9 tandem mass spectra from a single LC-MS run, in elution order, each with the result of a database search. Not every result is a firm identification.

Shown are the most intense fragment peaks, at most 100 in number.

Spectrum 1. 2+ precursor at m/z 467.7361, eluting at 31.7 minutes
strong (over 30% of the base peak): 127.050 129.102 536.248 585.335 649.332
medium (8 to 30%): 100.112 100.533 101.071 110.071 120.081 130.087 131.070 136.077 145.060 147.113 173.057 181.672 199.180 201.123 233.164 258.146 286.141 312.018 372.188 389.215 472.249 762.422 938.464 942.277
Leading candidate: GDILM[Oxidation]NQK (almost certain)
Cleavages seen: 5 of 7; Neutral mass: 933.458 Da; Residues whose order the peaks leave open: G1-D2, N6-Q7
Ion assignments:
649.332	y5
536.248	y4
129.102	y1-H2O
585.335	y5-CH4SO
101.071	Q immonium
286.141	b3
472.249	y4-CH4SO
145.060	a2
258.146	a3
762.422	y6
372.188	y3-NH3
173.057	b2
389.215	y3
130.087	y1-NH3
147.113	y1

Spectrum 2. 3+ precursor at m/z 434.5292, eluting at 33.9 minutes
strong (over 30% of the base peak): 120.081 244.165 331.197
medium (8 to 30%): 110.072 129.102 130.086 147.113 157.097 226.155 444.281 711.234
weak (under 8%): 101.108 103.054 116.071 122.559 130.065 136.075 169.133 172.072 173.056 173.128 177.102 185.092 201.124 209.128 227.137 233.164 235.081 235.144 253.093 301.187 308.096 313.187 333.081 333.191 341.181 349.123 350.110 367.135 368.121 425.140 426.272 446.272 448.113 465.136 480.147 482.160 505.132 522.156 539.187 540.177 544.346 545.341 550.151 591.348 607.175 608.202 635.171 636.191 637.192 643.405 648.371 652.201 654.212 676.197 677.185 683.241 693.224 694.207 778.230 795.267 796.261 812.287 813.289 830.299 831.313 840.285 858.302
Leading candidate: NDHDGDGFISPK (almost certain)
Cleavages seen: 9 of 11; Neutral mass: 1300.566 Da; Residues whose order the peaks leave open: N1-H3
Ion assignments:
120.081	F immonium
244.165	y2
331.197	y3
444.281	y4
147.113	y1
711.234	b7
129.102	y1-H2O
110.072	H immonium
130.086	y1-NH3
226.155	y2-H2O
157.097	y3-H2O++
185.092	internal SP
253.093	internal DH
482.160	b4
426.272	y4-H2O
694.207	b7-NH3
654.212	b6
858.302	b8
693.224	b7-H2O
648.371	y6
683.241	a7
425.140	internal DHDG
349.123	b3-H2O
591.348	y5
840.285	b8-H2O
313.187	y3-H2O
367.135	b3
201.124	internal IS
173.056	internal DG
173.128	internal IS-CO
350.110	b3-NH3
539.187	b5
101.108	K immonium
465.136	b4-NH3
522.156	b5-NH3
368.121	internal DHD
227.137	y2-NH3

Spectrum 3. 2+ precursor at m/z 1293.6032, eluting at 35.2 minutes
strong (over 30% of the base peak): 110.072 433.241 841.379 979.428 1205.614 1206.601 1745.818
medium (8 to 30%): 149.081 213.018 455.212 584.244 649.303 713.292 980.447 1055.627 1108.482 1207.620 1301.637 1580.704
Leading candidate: GM[Oxidation]LHEEKPGEQILEGGSESESAQK (highly likely)
Cleavages seen: 8 of 23; Neutral mass: 2585.192 Da; Residues whose order the peaks leave open: G1-H4, P8-L13, G15-E18, S19-E20, S21-K24
Ion assignments:
1745.818	y17
841.379	b7
979.428	y10
110.072	H immonium
433.241	y4
649.303	y6
1108.482	y11
713.292	b6
584.244	b5
455.212	b4

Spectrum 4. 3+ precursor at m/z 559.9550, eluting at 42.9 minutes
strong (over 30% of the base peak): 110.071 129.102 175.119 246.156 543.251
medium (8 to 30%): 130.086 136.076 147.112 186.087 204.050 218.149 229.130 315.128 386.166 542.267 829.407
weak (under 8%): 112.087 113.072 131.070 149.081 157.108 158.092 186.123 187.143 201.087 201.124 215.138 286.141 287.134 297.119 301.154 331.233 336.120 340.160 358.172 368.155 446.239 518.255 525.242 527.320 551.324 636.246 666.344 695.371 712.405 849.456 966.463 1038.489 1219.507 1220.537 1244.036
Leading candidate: KGDLLNAHYDGYLAK (highly likely)
Cleavages seen: 8 of 14; Neutral mass: 1676.843 Da; Residues whose order the peaks leave open: K1-G2, D3-L5, N6-A7, D10-Y12
Ion assignments:
129.102	y1-H2O
110.071	H immonium
147.112	y1
130.086	y1-NH3
218.149	y2
136.076	Y immonium
829.407	y7
286.141	internal GDL
966.463	y8
666.344	y6
695.371	b7-NH3
186.123	b2
331.233	y3
849.456	b8
336.120	internal YDG
527.320	b5
201.124	y2-NH3

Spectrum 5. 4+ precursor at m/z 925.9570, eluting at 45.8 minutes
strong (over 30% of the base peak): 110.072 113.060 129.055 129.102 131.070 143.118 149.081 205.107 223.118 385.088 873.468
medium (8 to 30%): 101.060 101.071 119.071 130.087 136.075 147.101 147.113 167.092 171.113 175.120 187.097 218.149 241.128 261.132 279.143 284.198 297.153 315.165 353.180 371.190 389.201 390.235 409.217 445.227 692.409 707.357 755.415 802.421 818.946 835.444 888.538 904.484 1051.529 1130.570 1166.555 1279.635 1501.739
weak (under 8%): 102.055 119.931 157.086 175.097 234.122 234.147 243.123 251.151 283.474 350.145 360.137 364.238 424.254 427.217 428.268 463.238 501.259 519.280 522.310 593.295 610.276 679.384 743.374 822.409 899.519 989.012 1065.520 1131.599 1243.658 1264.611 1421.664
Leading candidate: AVLGTIHPDPEIEESKQETSM[Oxidation]ILDSEKTSETAAK (highly likely)
Cleavages seen: 16 of 33; Neutral mass: 3699.799 Da; Residues whose order the peaks leave open: A1-V2, G4-H7, P8-D9, P10-E11, S15-I22, S25-E26, T28-S29, T31-A32
Ion assignments:
129.102	y1-H2O
143.118	a2
110.072	H immonium
171.113	b2
1166.555	y11
692.409	b7
147.113	y1
707.357	y7
904.484	b9
1051.529	y10
130.087	y1-NH3
218.149	y2
835.444	y8
1130.570	b11
1279.635	y12
409.217	y8-H2O++
101.071	Q immonium
390.235	y4
1501.739	b14
284.198	b3
427.217	y12+++
1243.658	b12
350.145	internal HPD
519.280	y5
102.055	E immonium
501.259	y5-H2O
424.254	b5-H2O

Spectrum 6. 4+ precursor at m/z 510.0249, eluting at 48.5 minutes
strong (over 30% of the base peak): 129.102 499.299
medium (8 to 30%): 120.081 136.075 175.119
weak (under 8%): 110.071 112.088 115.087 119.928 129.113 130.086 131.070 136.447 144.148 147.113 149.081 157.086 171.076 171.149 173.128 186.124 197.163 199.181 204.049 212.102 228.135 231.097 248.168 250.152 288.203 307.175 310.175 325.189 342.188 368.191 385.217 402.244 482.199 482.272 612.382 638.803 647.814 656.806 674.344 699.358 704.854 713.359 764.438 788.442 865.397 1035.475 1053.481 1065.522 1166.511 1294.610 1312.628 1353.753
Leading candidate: KMTLDRSEYTSLIPNLR (highly likely)
Cleavages seen: 6 of 16; Neutral mass: 2036.070 Da; Residues whose order the peaks leave open: K1-S11
Ion assignments:
499.299	y4
136.075	Y immonium
175.119	y1
402.244	y3
212.102	internal PN
482.272	y4-NH3
250.152	y4++
1312.628	b11
288.203	y2
1294.610	b11-H2O
228.135	internal NL
612.382	y5
656.806	b11++
647.814	b11-H2O++
385.217	y3-NH3
129.113	R immonium
325.189	internal IPN
713.359	b12++
112.088	R-NH3 immonium

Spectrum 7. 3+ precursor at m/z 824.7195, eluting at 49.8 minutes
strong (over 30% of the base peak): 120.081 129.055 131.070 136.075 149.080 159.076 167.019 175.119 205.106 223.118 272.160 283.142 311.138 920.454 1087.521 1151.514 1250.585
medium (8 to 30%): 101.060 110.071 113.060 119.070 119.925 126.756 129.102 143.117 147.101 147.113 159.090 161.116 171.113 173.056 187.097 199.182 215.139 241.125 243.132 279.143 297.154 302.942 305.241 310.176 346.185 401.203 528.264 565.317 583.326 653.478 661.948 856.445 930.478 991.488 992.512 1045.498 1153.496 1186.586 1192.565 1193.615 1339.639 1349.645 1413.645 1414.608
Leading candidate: TGLEMGDELLYVC[Carbamidomethyl]APGHIM[Oxidation]GHR (highly likely)
Cleavages seen: 9 of 21; Neutral mass: 2471.137 Da; Residues whose order the peaks leave open: T1-G2, M5-L10, P15-H21
Ion assignments:
136.075	Y immonium
920.454	y8
159.076	b2
1151.514	y10
272.160	b3
175.119	y1
1087.521	y10-CH4SO
1250.585	y11
401.203	b4
1413.645	y12
991.488	y9
1186.586	y11-CH4SO
1349.645	y12-CH4SO
110.071	H immonium
565.317	y5-CH4SO

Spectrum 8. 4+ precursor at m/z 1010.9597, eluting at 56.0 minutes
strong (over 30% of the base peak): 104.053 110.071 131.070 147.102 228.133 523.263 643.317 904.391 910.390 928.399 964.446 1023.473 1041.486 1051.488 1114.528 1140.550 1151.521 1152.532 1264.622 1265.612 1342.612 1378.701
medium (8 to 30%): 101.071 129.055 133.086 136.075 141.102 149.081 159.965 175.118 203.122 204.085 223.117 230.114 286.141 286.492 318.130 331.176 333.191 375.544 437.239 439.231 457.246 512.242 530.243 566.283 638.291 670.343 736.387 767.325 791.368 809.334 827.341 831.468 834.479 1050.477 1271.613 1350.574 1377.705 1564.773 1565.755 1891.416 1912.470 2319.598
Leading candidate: HSTAEETATLVMAPPLEEGLGGAMEEM[Oxidation]QPLHEDNFSR (about even); alternatively HSTAEETATLVMAPPLEEGLGGAM[Oxidation]EEMQPLHEDNFSR (about even)
The fragments leave the site open.
Neutral mass: 4039.810 Da
Ion assignments for the first candidate:
1041.486	b10
1114.528	y9
910.390	b9-H2O
928.399	b9
1140.550	b11
1023.473	b10-H2O
104.053	M immonium
523.263	y4
1342.612	b13
228.133	internal GLG
904.391	y7
110.071	H immonium
437.239	internal PPLE
566.283	internal PPLEE
827.341	b8
1271.613	b12
638.291	y5
512.242	b10-H2O++
175.118	y1
101.071	Q immonium
767.325	y6
809.334	b8-H2O

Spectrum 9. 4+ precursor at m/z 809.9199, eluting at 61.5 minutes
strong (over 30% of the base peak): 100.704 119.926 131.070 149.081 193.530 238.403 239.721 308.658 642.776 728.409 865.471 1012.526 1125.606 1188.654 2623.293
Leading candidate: LTGSDVNLLAENLLSPEDMVLFHNLTQPR (about even)
Neutral mass: 3235.650 Da
Ion assignments:
1125.606	y9
728.409	y6
865.471	y7
2623.293	b24
1012.526	y8

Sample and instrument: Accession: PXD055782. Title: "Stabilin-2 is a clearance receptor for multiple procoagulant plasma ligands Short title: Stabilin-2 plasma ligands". Organism: Homo sapiens. Experimental condition: material: cultured cells incubated with human plasma; treatment: human plasma and biotin (TurboID proximity labeling); extract: streptavidin pull-down of biotinylated proteins. The proteins underwent trypsin digestion. The peptide ions were fragmented by HCD; the mass spectrometer was Q Exactive.